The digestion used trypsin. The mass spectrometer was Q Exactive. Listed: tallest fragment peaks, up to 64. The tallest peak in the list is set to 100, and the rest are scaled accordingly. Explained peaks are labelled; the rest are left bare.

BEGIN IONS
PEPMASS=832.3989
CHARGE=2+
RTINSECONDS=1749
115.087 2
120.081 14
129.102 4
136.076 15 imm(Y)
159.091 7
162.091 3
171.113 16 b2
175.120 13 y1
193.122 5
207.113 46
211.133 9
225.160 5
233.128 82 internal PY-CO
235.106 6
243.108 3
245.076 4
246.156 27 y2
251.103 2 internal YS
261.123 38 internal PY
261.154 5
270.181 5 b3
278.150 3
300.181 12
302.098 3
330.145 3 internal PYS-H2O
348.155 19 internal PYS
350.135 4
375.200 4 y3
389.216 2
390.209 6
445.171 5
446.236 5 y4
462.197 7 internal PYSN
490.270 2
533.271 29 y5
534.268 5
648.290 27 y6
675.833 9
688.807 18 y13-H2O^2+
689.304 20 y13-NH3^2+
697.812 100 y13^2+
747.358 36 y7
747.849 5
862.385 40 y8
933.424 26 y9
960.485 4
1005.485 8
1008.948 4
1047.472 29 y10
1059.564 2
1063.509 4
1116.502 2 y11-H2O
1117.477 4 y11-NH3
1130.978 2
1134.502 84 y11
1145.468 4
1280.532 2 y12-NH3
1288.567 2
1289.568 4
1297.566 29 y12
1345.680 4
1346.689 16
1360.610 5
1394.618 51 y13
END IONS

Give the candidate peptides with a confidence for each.
LGVPYSNADVDSAEAR, almost certain, 99%

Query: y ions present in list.
y1, y2, y3, y4, y5, y6, y7, y8, y9, y10, y11, y12 and y13.

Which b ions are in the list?
b2 and b3.

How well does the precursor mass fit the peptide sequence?
m/z (calc) = 832.3997; error = -1.0 ppm.

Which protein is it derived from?
cytochrome-c oxidase (ccoNO, Q1D0Z3), residues 711 to 726.